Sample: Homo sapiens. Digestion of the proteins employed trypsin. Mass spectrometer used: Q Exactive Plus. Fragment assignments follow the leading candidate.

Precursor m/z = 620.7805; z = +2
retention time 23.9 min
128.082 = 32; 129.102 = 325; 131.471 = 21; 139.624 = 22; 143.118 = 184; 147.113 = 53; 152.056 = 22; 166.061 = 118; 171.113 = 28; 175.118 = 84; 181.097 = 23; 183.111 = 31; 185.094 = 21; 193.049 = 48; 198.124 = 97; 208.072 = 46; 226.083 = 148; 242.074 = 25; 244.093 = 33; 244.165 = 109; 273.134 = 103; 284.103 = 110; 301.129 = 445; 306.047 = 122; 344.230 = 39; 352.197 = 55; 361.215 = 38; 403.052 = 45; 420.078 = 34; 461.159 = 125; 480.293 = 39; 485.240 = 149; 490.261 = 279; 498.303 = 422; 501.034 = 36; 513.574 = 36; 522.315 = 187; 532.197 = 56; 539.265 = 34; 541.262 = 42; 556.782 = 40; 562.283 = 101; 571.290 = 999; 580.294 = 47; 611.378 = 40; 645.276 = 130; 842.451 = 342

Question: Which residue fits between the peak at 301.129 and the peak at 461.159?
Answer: The difference is 160.030, which corresponds to cysteine (C) with carbamidomethylation, residue mass 160.031.

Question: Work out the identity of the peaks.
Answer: 147.113 is y1+ +K | 301.129 is b2+ +YH | 461.159 is b3+ +C(+57.02) | 532.197 is b4+ +A | 645.276 is b5+ +I | 129.102 is y1-H2O+ | 344.230 is y3-H3PO4+ | 498.303 is y5-H3PO4+ | 842.451 is y8-H3PO4+ | 490.261 is y9-H3PO4++ | 273.134 is a2+

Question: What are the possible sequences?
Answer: YHC(+57.02)AIPGS(+79.97)KK
Confidence in the match: firm, 99%

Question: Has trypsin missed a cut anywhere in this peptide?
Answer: 1, located after K9.

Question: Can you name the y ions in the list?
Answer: y1.

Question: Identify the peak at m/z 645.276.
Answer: The identity of the m/z 645.276 peak is b5+: the first 5 residues (YHCAI), charge 1+.